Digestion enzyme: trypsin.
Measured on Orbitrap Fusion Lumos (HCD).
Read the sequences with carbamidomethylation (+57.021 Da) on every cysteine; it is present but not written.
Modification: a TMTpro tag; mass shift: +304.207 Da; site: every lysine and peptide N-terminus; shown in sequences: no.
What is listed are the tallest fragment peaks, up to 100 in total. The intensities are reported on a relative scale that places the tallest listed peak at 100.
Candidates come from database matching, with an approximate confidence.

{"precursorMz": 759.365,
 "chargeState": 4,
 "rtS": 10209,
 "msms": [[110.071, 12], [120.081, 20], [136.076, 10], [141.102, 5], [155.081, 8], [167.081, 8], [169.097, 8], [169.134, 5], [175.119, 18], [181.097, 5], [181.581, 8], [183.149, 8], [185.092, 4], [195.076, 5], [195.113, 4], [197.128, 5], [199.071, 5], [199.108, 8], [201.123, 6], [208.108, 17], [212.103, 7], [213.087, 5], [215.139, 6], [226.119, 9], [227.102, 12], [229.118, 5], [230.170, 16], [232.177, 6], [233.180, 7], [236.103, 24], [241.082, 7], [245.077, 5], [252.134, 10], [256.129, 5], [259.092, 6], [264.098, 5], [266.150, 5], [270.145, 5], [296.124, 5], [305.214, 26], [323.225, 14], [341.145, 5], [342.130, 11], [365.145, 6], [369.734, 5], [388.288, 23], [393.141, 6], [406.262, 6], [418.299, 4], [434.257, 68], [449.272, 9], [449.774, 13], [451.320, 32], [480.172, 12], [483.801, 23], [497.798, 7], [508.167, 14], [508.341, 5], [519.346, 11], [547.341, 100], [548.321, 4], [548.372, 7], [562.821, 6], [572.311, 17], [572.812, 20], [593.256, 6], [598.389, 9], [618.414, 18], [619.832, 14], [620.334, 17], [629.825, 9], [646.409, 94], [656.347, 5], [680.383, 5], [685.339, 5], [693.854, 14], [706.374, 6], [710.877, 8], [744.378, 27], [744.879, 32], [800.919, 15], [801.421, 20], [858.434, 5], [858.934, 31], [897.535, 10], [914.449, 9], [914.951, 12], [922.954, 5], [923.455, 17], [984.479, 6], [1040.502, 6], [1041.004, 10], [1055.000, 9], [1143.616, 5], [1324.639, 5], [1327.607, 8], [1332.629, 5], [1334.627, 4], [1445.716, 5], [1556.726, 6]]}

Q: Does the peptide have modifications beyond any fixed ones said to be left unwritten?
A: Yes; phosphorylation on S5 and phosphorylation on S6.

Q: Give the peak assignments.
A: y1 +R (175.12) | y3^2 +MK (369.73) | y6 +FEE (1143.62) | y6^2 (572.31) | y7^2 +D (629.83) | y8^2 +Q (693.85) | y9^2 +T (744.38) | y10^2 +L (800.92) | y11^2 +D (858.43) | y12^2 +E (922.95) | b1 +E (434.26) | b2 +L (547.34) | b3 +V (646.41) | y8-NH3^2 (685.34) | y12-NH3^2 (914.45) | a1 (406.26) | a2 (519.35) | a3 (618.41) | internal PED (342.13) | imm. F (120.08) | tag ion (305.21) | y6^2+i (572.81) | y9^2+i (744.88) | y10^2+i (801.42) | y12-NH3^2+i (914.95)

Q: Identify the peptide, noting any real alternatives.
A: ELVLS[Phospho]S[Phospho]PEDLTQDFEEMKR [secure, 99%]

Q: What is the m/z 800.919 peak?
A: The signal at m/z 800.919 corresponds to y10^2, namely the last 10 residues (LTQDFEEMKR), charge 2+.

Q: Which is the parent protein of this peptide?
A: Microtubule-associated protein 1A (MAP1A, P78559), residues 522 to 540.

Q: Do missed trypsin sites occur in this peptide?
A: 1, namely after K18.

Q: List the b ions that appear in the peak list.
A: b1, b2 and b3.